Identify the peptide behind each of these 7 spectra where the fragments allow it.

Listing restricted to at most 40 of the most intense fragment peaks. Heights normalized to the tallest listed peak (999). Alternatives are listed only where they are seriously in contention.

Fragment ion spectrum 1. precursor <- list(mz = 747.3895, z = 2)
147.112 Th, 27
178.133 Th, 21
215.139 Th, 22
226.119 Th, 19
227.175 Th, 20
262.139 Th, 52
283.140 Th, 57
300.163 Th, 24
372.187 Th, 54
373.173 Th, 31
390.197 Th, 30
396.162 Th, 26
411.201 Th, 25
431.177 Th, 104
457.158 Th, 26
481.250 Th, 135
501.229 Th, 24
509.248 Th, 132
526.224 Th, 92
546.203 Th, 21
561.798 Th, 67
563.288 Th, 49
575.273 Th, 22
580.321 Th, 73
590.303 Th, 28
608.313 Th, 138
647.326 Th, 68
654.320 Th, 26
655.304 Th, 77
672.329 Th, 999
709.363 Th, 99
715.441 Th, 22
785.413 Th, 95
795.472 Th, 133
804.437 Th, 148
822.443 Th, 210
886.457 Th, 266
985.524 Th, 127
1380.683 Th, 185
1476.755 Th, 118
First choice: LSNGHVTIPGQQDK (secure)
Molecular formula: C63H104N20O22
Calculated monoisotopic mass: 1492.7634 Da
Explained intensity: 86%
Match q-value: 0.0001
Source protein: Myosin-9 (MYH9, P35579)
Position in protein: 303-316
Annotated peaks:
147.112 Th, 27 <y1+>
178.133 Th, 21 <unknown>
215.139 Th, 22 <internal TI>
226.119 Th, 19 <unknown>
227.175 Th, 20 <unknown>
262.139 Th, 52 <y2+>
283.140 Th, 57 <internal PGQ>
300.163 Th, 24 <unknown>
372.187 Th, 54 <b4+>
373.173 Th, 31 <y3-NH3+>
390.197 Th, 30 <y3+>
396.162 Th, 26 <internal SNGH>
411.201 Th, 25 <internal PGQQ>
431.177 Th, 104 <unknown>
457.158 Th, 26 <unknown>
481.250 Th, 135 <a5+>
501.229 Th, 24 <y4-NH3+>
509.248 Th, 132 <b5+>
526.224 Th, 92 <internal PGQQD>
546.203 Th, 21 <unknown>
561.798 Th, 67 <y10++>
563.288 Th, 49 <unknown>
575.273 Th, 22 <y5+>
580.321 Th, 73 <a6+>
590.303 Th, 28 <y11++>
608.313 Th, 138 <b6+>
647.326 Th, 68 <y12++>
654.320 Th, 26 <y6-H2O+>
655.304 Th, 77 <y6-NH3+>
672.329 Th, 999 <y6+>
709.363 Th, 99 <b7+>
715.441 Th, 22 <unknown>
785.413 Th, 95 <y7+>
795.472 Th, 133 <unknown>
804.437 Th, 148 <b8-H2O+>
822.443 Th, 210 <b8+>
886.457 Th, 266 <y8+>
985.524 Th, 127 <y9+>
1380.683 Th, 185 <y13+>
1476.755 Th, 118 <unknown>

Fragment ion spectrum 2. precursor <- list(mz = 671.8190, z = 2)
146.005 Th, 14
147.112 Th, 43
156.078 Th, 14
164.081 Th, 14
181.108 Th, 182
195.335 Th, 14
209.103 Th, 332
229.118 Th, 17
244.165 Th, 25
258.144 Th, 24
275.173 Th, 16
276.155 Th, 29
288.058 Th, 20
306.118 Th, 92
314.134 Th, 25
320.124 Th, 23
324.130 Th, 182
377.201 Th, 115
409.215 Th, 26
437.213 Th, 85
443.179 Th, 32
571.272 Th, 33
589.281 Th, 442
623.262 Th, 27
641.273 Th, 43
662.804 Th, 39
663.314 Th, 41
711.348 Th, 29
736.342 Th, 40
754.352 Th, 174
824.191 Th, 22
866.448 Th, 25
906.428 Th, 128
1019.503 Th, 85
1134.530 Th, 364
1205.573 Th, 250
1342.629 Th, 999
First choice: HADICTLPDTEK (secure)
Molecular formula: C56H91N15O21S
Calculated monoisotopic mass: 1341.6235 Da
Explained intensity: 93%
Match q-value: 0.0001
Source protein: Albumin (ALB, P02769)
Position in protein: 533-544
Annotated peaks:
146.005 Th, 14 <unknown>
147.112 Th, 43 <y1+>
156.078 Th, 14 <unknown>
164.081 Th, 14 <unknown>
181.108 Th, 182 <a2+>
195.335 Th, 14 <unknown>
209.103 Th, 332 <b2+>
229.118 Th, 17 <internal DI>
244.165 Th, 25 <unknown>
258.144 Th, 24 <y2-H2O+>
275.173 Th, 16 <unknown>
276.155 Th, 29 <y2+>
288.058 Th, 20 <unknown>
306.118 Th, 92 <b3-H2O+>
314.134 Th, 25 <internal PDT>
320.124 Th, 23 <unknown>
324.130 Th, 182 <b3+>
377.201 Th, 115 <y3+>
409.215 Th, 26 <unknown>
437.213 Th, 85 <b4+>
443.179 Th, 32 <internal PDTE>
571.272 Th, 33 <y5-H2O+>
589.281 Th, 442 <y5+>
623.262 Th, 27 <b6-H2O+>
641.273 Th, 43 <b6+>
662.804 Th, 39 <parent-H2O++>
663.314 Th, 41 <unknown>
711.348 Th, 29 <unknown>
736.342 Th, 40 <b7-H2O+>
754.352 Th, 174 <b7+>
824.191 Th, 22 <unknown>
866.448 Th, 25 <unknown>
906.428 Th, 128 <y8+>
1019.503 Th, 85 <y9+>
1134.530 Th, 364 <y10+>
1205.573 Th, 250 <y11+>
1342.629 Th, 999 <parent+>

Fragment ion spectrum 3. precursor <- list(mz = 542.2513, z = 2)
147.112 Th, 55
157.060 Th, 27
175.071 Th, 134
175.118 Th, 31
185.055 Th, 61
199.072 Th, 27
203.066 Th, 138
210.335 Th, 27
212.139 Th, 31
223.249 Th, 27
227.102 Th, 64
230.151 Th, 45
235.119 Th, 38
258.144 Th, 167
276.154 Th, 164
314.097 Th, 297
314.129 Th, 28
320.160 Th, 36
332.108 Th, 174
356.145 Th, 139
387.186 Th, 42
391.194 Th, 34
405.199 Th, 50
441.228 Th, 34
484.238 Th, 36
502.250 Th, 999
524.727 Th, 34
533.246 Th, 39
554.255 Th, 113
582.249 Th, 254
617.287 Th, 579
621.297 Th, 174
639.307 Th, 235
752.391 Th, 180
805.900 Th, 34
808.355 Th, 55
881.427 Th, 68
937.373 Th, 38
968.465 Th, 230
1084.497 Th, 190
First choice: DSELHPEEK (secure)
Molecular formula: C45H70N12O19
Calculated monoisotopic mass: 1082.4880 Da
Explained intensity: 76%
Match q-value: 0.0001
Source protein: Serine/threonine-protein kinase/endoribonuclease IRE2 (ERN2, Q76MJ5)
Position in protein: 412-420
Annotated peaks:
147.112 Th, 55 <y1+>
157.060 Th, 27 <unknown>
175.071 Th, 134 <a2+>
175.118 Th, 31 <unknown>
185.055 Th, 61 <b2-H2O+>
199.072 Th, 27 <unknown>
203.066 Th, 138 <b2+>
210.335 Th, 27 <unknown>
212.139 Th, 31 <unknown>
223.249 Th, 27 <unknown>
227.102 Th, 64 <internal PE>
230.151 Th, 45 <unknown>
235.119 Th, 38 <internal HP>
258.144 Th, 167 <y2-H2O+>
276.154 Th, 164 <y2+>
314.097 Th, 297 <b3-H2O+>
314.129 Th, 28 <unknown>
320.160 Th, 36 <y5++>
332.108 Th, 174 <b3+>
356.145 Th, 139 <internal PEE>
387.186 Th, 42 <y3-H2O+>
391.194 Th, 34 <unknown>
405.199 Th, 50 <y3+>
441.228 Th, 34 <unknown>
484.238 Th, 36 <y4-H2O+>
502.250 Th, 999 <y4+>
524.727 Th, 34 <unknown>
533.246 Th, 39 <parent-H2O++>
554.255 Th, 113 <a5+>
582.249 Th, 254 <b5+>
617.287 Th, 579 <unknown>
621.297 Th, 174 <y5-H2O+>
639.307 Th, 235 <y5+>
752.391 Th, 180 <y6+>
805.900 Th, 34 <unknown>
808.355 Th, 55 <unknown>
881.427 Th, 68 <y7+>
937.373 Th, 38 <unknown>
968.465 Th, 230 <y8+>
1084.497 Th, 190 <unknown>

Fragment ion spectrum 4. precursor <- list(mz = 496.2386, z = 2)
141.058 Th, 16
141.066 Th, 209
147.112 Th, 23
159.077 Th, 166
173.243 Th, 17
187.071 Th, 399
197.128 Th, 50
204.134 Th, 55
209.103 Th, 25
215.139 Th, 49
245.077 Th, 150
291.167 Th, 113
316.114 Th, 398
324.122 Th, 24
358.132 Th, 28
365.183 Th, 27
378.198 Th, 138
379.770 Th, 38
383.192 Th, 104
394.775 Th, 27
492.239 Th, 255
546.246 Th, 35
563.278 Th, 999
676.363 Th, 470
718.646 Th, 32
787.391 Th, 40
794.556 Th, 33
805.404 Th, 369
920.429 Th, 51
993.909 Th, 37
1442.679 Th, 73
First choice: ADEIANSSGK (secure)
Molecular formula: C39H66N12O18
Calculated monoisotopic mass: 990.4618 Da
Explained intensity: 82%
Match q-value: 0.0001
Source protein: Myosin-9 (MYH9, P35579)
Position in protein: 1707-1716
Annotated peaks:
141.058 Th, 16 <unknown>
141.066 Th, 209 <unknown>
147.112 Th, 23 <y1+>
159.077 Th, 166 <a2+>
173.243 Th, 17 <unknown>
187.071 Th, 399 <b2+>
197.128 Th, 50 <unknown>
204.134 Th, 55 <y2+>
209.103 Th, 25 <unknown>
215.139 Th, 49 <unknown>
245.077 Th, 150 <internal DE>
291.167 Th, 113 <y3+>
316.114 Th, 398 <b3+>
324.122 Th, 24 <unknown>
358.132 Th, 28 <unknown>
365.183 Th, 27 <unknown>
378.198 Th, 138 <y4+>
379.770 Th, 38 <unknown>
383.192 Th, 104 <unknown>
394.775 Th, 27 <unknown>
492.239 Th, 255 <y5+>
546.246 Th, 35 <y6-NH3+>
563.278 Th, 999 <y6+>
676.363 Th, 470 <y7+>
718.646 Th, 32 <unknown>
787.391 Th, 40 <y8-H2O+>
794.556 Th, 33 <unknown>
805.404 Th, 369 <y8+>
920.429 Th, 51 <y9+>
993.909 Th, 37 <unknown>
1442.679 Th, 73 <unknown>

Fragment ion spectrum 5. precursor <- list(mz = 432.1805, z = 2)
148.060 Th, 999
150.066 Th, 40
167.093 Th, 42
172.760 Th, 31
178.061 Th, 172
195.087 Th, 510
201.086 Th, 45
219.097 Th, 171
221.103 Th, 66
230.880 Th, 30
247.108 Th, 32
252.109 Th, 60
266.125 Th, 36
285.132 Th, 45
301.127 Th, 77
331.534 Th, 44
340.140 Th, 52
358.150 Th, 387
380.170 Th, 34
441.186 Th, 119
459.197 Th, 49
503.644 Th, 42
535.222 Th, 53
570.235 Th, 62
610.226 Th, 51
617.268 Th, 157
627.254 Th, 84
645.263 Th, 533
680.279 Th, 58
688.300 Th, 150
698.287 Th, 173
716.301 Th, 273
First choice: GHYTEGAE (secure)
Molecular formula: C36H50N10O15
Calculated monoisotopic mass: 862.3457 Da
Explained intensity: 83%
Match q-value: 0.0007
Annotated peaks:
148.060 Th, 999 <y1+>
150.066 Th, 40 <unknown>
167.093 Th, 42 <a2+>
172.760 Th, 31 <unknown>
178.061 Th, 172 <unknown>
195.087 Th, 510 <b2+>
201.086 Th, 45 <y2-H2O+>
219.097 Th, 171 <y2+>
221.103 Th, 66 <unknown>
230.880 Th, 30 <unknown>
247.108 Th, 32 <unknown>
252.109 Th, 60 <unknown>
266.125 Th, 36 <unknown>
285.132 Th, 45 <unknown>
301.127 Th, 77 <internal HY>
331.534 Th, 44 <unknown>
340.140 Th, 52 <b3-H2O+>
358.150 Th, 387 <b3+>
380.170 Th, 34 <unknown>
441.186 Th, 119 <b4-H2O+>
459.197 Th, 49 <b4+>
503.644 Th, 42 <unknown>
535.222 Th, 53 <unknown>
570.235 Th, 62 <b5-H2O+>
610.226 Th, 51 <unknown>
617.268 Th, 157 <a6+>
627.254 Th, 84 <b6-H2O+>
645.263 Th, 533 <b6+>
680.279 Th, 58 <unknown>
688.300 Th, 150 <a7+>
698.287 Th, 173 <b7-H2O+>
716.301 Th, 273 <b7+>

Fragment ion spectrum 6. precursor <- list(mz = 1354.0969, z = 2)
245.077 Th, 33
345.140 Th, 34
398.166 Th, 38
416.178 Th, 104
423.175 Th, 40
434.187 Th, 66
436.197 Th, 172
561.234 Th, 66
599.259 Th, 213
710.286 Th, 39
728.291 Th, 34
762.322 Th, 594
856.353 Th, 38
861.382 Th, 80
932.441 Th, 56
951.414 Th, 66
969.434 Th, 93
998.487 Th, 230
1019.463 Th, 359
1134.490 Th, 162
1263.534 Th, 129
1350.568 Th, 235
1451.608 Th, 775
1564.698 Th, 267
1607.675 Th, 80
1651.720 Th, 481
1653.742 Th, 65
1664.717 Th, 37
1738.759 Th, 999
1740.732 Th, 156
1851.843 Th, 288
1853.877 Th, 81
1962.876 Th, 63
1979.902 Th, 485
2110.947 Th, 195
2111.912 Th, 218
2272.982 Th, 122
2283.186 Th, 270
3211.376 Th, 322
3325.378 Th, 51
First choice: SSSATYM(ox)ELRSLTSEDSAVYYCAR via the M+1 peak (uncertain)
Annotated peaks:
245.077 Th, 33 <unknown>
345.140 Th, 34 <unknown>
398.166 Th, 38 <unknown>
416.178 Th, 104 <b5-H2O+>
423.175 Th, 40 <unknown>
434.187 Th, 66 <b5+>
436.197 Th, 172 <unknown>
561.234 Th, 66 <unknown>
599.259 Th, 213 <unknown>
710.286 Th, 39 <unknown>
728.291 Th, 34 <unknown>
762.322 Th, 594 <unknown>
856.353 Th, 38 <unknown>
861.382 Th, 80 <unknown>
932.441 Th, 56 <y8+>
951.414 Th, 66 <unknown>
969.434 Th, 93 <unknown>
998.487 Th, 230 <unknown>
1019.463 Th, 359 <unknown>
1134.490 Th, 162 <unknown>
1263.534 Th, 129 <y11+>
1350.568 Th, 235 <unknown>
1451.608 Th, 775 <unknown>
1564.698 Th, 267 <y14+>
1607.675 Th, 80 <unknown>
1651.720 Th, 481 <unknown>
1653.742 Th, 65 <unknown>
1664.717 Th, 37 <unknown>
1738.759 Th, 999 <unknown>
1740.732 Th, 156 <unknown>
1851.843 Th, 288 <unknown>
1853.877 Th, 81 <unknown>
1962.876 Th, 63 <unknown>
1979.902 Th, 485 <unknown>
2110.947 Th, 195 <unknown>
2111.912 Th, 218 <unknown>
2272.982 Th, 122 <y19+>
2283.186 Th, 270 <unknown>
3211.376 Th, 322 <unknown>
3325.378 Th, 51 <unknown>

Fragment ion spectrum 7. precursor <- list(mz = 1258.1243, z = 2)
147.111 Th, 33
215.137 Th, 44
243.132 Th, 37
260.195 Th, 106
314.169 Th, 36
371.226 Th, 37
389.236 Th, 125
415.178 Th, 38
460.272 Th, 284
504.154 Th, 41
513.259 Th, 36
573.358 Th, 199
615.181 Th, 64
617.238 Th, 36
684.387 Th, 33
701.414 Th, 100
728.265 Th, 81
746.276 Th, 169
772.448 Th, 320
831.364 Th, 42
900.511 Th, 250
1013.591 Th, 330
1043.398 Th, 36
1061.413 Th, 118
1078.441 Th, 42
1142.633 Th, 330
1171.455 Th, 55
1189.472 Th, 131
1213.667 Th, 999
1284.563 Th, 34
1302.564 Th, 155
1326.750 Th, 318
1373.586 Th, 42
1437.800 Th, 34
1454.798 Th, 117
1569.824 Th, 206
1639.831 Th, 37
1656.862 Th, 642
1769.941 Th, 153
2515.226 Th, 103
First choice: LEGDS(fo)TDLSDQIAELQAQIAELK (uncertain); alternatively LEGDST(fo)DLSDQIAELQAQIAELK (outside chance)
The fragments leave the site open.
Source protein: Myosin-9 (MYH9, P35579)
Position in protein: 1053-1075
Annotated peaks, assuming the first:
147.111 Th, 33 <y1+>
215.137 Th, 44 <a2+>
243.132 Th, 37 <b2+>
260.195 Th, 106 <y2+>
314.169 Th, 36 <internal IAE>
371.226 Th, 37 <y3-H2O+>
389.236 Th, 125 <y3+>
415.178 Th, 38 <b4+>
460.272 Th, 284 <y4+>
504.154 Th, 41 <unknown>
513.259 Th, 36 <unknown>
573.358 Th, 199 <y5+>
615.181 Th, 64 <unknown>
617.238 Th, 36 <unknown>
684.387 Th, 33 <y6-NH3+>
701.414 Th, 100 <y6+>
728.265 Th, 81 <b7-H2O+>
746.276 Th, 169 <b7+>
772.448 Th, 320 <y7+>
831.364 Th, 42 <unknown>
900.511 Th, 250 <y8+>
1013.591 Th, 330 <y9+>
1043.398 Th, 36 <b10-H2O+>
1061.413 Th, 118 <b10+>
1078.441 Th, 42 <unknown>
1142.633 Th, 330 <y10+>
1171.455 Th, 55 <b11-H2O+>
1189.472 Th, 131 <b11+>
1213.667 Th, 999 <y11+>
1284.563 Th, 34 <unknown>
1302.564 Th, 155 <b12+>
1326.750 Th, 318 <y12+>
1373.586 Th, 42 <b13+>
1437.800 Th, 34 <unknown>
1454.798 Th, 117 <y13+>
1569.824 Th, 206 <y14+>
1639.831 Th, 37 <y15-NH3+>
1656.862 Th, 642 <y15+>
1769.941 Th, 153 <y16+>
2515.226 Th, 103 <parent+>

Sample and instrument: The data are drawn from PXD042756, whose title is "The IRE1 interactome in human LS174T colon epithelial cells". The material is from Homo sapiens. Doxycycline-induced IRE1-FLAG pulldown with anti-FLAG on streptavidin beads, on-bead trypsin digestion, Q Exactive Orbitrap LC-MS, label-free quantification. Enzyme used for proteolysis: trypsin. The instrument in this experiment was Q Exactive. Where isotope peaks gave a fragment's charge, it was converted to its singly charged m/z.